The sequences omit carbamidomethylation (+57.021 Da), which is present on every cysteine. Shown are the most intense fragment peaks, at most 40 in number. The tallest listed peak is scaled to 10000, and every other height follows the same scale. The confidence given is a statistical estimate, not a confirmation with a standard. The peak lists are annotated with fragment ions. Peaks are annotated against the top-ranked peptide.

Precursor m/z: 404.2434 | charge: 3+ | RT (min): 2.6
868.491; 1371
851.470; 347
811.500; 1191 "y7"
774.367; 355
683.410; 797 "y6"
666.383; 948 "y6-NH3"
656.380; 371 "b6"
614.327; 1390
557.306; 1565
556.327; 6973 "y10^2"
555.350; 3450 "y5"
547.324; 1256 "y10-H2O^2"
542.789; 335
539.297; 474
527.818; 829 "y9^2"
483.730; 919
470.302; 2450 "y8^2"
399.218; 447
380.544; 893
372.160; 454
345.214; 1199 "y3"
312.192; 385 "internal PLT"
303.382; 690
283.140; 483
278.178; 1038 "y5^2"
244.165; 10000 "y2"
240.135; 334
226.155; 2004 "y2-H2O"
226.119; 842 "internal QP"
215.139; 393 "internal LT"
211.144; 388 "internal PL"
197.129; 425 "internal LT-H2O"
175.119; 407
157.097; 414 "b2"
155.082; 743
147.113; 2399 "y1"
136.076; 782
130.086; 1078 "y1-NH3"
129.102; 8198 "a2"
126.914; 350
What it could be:
* VGDKKQPLTPK (99%)
Molecular formula: C54H95N15O16; Mass error: +0.2 ppm; Bond coverage: 9 of 10; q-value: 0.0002; Neutral mass: 1209.708 Da; Order taken from the database: P7-L8

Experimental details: The digestion used trypsin. Method used for fragmentation: HCD.